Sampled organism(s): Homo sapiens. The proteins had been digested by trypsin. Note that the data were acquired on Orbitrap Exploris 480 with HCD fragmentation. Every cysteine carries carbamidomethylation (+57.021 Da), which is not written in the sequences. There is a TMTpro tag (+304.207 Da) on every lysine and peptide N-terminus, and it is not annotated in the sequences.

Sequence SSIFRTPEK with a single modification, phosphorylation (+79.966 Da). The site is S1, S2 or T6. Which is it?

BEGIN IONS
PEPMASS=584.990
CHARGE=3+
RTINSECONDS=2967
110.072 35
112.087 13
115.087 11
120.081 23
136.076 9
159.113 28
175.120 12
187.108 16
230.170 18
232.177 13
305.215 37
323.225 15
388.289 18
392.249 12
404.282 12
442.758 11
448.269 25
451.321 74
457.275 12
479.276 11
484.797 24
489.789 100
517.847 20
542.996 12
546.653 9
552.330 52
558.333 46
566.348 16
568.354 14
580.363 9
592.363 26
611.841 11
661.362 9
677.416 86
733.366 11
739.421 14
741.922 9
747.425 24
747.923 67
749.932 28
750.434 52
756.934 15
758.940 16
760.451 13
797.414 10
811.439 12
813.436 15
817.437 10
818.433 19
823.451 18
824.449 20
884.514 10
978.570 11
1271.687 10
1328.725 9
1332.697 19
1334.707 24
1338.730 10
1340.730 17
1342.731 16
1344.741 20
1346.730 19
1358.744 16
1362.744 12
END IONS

Judged by b5 2+ at 448.269, b2 at 479.276 and b3 at 592.363, the fit is to T6 and not to S2. Modification at T6 explains b1 at 392.249, b5 2+ at 448.269 and b3 at 592.363; modification at S1 does not. The position is T6, as in SSIFRT[Phospho]PEK.

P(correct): 0.99
Ion assignments: imm R-NH3 at 112.087 | imm F at 120.081 | intact tag at 305.215 | b1 at 392.249 | b5 2+ at 448.269 | y1 at 451.321 | b2 at 479.276 | b6-H3PO4 2+ at 489.789 | prec-H3PO4 3+ at 552.330 | y2 at 580.363 | b3 at 592.363 | y3 at 677.416 | y4-H3PO4 at 760.451 | b6-H3PO4 at 978.570